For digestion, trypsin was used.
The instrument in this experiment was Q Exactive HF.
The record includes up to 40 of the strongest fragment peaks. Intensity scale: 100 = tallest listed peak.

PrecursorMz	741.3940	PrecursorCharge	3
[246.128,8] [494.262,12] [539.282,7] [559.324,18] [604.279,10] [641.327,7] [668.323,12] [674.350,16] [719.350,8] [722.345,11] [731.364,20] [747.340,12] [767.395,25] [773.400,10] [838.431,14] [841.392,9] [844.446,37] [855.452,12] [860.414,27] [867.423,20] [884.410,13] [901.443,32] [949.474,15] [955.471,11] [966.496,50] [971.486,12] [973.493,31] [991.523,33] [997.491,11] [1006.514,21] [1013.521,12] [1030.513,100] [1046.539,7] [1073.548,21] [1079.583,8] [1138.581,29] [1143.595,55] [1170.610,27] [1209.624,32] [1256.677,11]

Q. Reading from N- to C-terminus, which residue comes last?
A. Lysine (K).

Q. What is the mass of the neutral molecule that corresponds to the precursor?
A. With 1.00728 as the proton mass, (m/z − 1.00728) × 3 = 2221.160 Da.

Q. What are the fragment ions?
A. 731.364 [y5] | 860.414 [y6] | 973.493 [y7] | 1030.513 [y8] | 1143.595 [y9] | 1256.677 [y10] | 1013.521 [y17^2] | 767.395 [b7] | 838.431 [b8] | 966.496 [b9] | 1079.583 [b10] | 955.471 [y7-H2O] | 949.474 [b9-NH3] | 539.282 [int. PVDNL] | 668.323 [int. PVDNLE]

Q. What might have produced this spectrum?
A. VPVDNLEAQIIGLEYFHHK
ID confidence: 0.99

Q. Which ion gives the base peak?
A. m/z 1030.513 is y8: the last 8 residues (GLEYFHHK), charge 1+.

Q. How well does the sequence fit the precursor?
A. Theory gives m/z 741.3917; the error is then +3.2 ppm.

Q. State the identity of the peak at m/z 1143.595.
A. m/z: 1143.595 | Ion: y9 | Description: the last 9 residues (IGLEYFHHK), charge 1+

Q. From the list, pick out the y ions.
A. y5, y6, y7, y8, y9, y10 and y17.